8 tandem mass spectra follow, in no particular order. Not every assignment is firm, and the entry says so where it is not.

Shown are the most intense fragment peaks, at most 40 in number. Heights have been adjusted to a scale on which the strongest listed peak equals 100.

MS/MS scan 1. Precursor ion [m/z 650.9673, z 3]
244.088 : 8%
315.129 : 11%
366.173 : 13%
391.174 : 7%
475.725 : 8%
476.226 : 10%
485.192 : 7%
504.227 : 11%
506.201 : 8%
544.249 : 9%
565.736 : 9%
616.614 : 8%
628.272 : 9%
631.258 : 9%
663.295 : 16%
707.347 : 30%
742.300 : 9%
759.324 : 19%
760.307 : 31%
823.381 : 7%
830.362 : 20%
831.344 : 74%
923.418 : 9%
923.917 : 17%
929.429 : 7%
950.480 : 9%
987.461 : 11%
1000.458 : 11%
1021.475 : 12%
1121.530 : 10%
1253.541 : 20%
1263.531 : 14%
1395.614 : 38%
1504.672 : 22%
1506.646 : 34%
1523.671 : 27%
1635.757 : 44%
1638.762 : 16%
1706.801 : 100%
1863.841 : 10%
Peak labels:
760.307	y6
831.344	y7
1253.541	y11
1395.614	y13
1523.671	y14
315.129	b3
475.725	b9^2+
1021.475	b10
631.258	y5-H2O
742.300	y6-H2O
1506.646	y14-NH3
476.226	b9^2+ isotope
Best hit: NEAIQAAHDAVAQ[-17.0265]EGQC[+57.0215]R [long shot, 25%]; or NEAIQAAHDAVAQEGQ[-17.0265]C[+57.0215]R [long shot, 15%]

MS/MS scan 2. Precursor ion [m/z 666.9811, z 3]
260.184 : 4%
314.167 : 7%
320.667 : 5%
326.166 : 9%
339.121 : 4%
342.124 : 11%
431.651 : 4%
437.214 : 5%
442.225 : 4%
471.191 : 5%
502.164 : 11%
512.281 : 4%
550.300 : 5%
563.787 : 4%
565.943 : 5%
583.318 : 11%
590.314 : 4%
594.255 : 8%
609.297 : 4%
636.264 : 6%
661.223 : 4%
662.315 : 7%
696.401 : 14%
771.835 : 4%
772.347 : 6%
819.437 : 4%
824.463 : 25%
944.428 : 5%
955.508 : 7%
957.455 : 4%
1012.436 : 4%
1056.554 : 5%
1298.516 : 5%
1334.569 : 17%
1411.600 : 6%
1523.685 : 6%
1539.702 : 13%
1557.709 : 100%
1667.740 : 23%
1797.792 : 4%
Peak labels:
512.281	y4
583.318	y5
696.401	y6
824.463	y7
955.508	y8
1056.554	y9
1557.709	y13
314.167	b3
442.225	b4
1539.702	y13-H2O
1667.740	y14-H2O
1797.792	y15-NH3
437.214	internal LADH
Best hit: LAEQPEDC[+57.0215]TMQLADHIK [near certain, 99%]

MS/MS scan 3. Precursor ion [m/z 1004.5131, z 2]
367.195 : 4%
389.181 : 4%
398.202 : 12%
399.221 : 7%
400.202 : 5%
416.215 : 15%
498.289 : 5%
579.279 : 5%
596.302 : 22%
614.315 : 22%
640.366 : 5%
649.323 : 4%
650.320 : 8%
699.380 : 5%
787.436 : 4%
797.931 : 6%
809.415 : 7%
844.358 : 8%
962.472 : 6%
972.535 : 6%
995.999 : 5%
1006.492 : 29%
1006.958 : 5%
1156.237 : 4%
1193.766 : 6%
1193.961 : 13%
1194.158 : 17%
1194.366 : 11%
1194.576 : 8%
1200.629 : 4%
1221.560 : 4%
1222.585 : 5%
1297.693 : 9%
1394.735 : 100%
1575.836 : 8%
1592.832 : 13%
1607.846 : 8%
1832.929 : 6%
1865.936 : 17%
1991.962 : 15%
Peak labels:
649.323	y6
972.535	y9
1200.629	y11
1297.693	y12
1394.735	y13
1592.832	y15
416.215	b4
614.315	b6
398.202	b4-H2O
596.302	b6-H2O
995.999	prec-NH3^2+
Best hit: SLSQPTPPPMPILSQSEAK [very likely, 90%]

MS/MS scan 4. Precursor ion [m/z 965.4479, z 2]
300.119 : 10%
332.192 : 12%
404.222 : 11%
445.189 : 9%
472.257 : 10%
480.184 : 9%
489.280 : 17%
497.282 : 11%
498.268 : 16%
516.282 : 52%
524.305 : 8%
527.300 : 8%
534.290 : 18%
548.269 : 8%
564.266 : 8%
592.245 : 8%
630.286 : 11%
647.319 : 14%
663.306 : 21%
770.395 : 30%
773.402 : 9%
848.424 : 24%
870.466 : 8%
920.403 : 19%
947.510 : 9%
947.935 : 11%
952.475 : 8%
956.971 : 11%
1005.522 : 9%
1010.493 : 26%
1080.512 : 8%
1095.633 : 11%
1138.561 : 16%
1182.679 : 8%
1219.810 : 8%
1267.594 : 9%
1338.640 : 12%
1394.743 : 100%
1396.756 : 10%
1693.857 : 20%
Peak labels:
404.222	y3
647.319	y5
1010.493	y8
1138.561	y9
1267.594	y10
1338.640	y11
445.189	b4
663.306	b6
920.403	b8
630.286	y5-NH3
Best hit: N[+0.9840]LTDFAEQYSIQDWAK [very likely, 85%]

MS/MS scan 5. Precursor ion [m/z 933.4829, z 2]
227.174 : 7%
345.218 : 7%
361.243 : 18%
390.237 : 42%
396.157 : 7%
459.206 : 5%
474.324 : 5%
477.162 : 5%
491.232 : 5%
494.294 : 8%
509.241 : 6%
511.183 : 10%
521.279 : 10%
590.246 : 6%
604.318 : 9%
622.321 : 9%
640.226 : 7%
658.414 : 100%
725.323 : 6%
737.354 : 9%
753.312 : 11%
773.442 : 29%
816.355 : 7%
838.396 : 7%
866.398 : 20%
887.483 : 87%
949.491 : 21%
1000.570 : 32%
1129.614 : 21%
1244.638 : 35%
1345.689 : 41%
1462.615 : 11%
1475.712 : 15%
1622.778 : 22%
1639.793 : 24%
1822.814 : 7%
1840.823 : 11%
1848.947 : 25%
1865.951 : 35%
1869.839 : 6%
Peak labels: nothing assigned
Best hit: no peptide assigned

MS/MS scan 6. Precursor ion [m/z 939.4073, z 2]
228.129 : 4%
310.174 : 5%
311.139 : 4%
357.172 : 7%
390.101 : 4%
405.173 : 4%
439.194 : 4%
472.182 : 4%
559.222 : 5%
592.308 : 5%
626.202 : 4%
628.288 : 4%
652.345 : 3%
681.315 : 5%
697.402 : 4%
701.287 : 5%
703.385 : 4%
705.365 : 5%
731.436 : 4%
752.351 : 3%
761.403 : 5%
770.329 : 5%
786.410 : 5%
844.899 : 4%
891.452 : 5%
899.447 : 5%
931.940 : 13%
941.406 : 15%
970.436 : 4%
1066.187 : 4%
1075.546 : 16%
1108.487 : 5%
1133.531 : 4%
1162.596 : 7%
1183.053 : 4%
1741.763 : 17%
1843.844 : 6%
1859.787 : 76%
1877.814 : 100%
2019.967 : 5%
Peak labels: nothing assigned
Best hit: not identified

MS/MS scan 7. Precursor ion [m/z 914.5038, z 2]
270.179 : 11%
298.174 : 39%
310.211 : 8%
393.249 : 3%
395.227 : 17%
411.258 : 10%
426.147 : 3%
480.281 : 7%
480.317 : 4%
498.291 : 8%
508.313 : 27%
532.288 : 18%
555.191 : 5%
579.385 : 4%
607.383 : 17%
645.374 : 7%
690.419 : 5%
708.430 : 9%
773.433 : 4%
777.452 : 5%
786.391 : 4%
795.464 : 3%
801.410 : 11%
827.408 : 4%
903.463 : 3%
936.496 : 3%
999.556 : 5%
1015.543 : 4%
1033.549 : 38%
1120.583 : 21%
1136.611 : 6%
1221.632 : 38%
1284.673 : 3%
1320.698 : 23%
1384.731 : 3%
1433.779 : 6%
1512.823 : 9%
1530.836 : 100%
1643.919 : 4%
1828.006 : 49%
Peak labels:
532.288	y4
645.374	y5
773.433	y6
936.496	y7
1033.549	y8
1120.583	y9
1221.632	y10
1320.698	y11
1530.836	y13
1643.919	y14
298.174	b3
395.227	b4
508.313	b5
607.383	b6
708.430	b7
795.464	b8
1433.779	b13
1015.543	y8-H2O
1512.823	y13-H2O
690.419	b7-H2O
777.452	b8-H2O
270.179	a3
480.317	a5
579.385	a6
1828.006	prec
310.211	internal PIV
411.258	internal PIVT
498.291	internal PIVTS
786.391	internal PYQIHF
Best hit: [+26.0157]-TGIPIVTSPYQIHFTK [very likely, 90%]

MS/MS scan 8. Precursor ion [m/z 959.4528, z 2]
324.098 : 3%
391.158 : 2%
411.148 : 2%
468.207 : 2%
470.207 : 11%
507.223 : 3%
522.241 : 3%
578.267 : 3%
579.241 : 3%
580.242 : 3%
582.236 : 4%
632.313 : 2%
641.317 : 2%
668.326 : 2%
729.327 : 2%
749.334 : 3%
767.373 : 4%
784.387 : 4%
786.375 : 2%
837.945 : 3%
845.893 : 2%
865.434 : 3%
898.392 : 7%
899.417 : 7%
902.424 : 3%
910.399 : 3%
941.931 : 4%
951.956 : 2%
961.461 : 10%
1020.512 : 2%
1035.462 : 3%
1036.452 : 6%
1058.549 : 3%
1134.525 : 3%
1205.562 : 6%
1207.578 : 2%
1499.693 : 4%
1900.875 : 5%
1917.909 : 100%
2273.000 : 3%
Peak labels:
470.207	y3
898.392	y7
1035.462	y8
1134.525	y9
1205.562	y10
845.893	y15^2+
902.424	y16^2+
784.387	b8
1020.512	b10
865.434	b9-H2O
1917.909	prec
Best hit: NLD[-18.0106]STTVAVHGEEIYC[+57.0215]K [long shot, 10%]; or NLDST[-18.0106]TVAVHGEEIYC[+57.0215]K [long shot, 10%]; or NLDSTT[-18.0106]VAVHGEEIYC[+57.0215]K [long shot, 10%]; or NLDS[-18.0106]TTVAVHGEEIYC[+57.0215]K [long shot, 5%]

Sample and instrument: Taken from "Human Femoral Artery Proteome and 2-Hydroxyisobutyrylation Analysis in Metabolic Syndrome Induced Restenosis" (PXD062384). The sample is from Homo sapiens. Proteins were cut into peptides with trypsin. Spectra from timsTOF Pro. These are deconvoluted peaks, so an ion of higher charge, the precursor included, can appear at its 1+ m/z.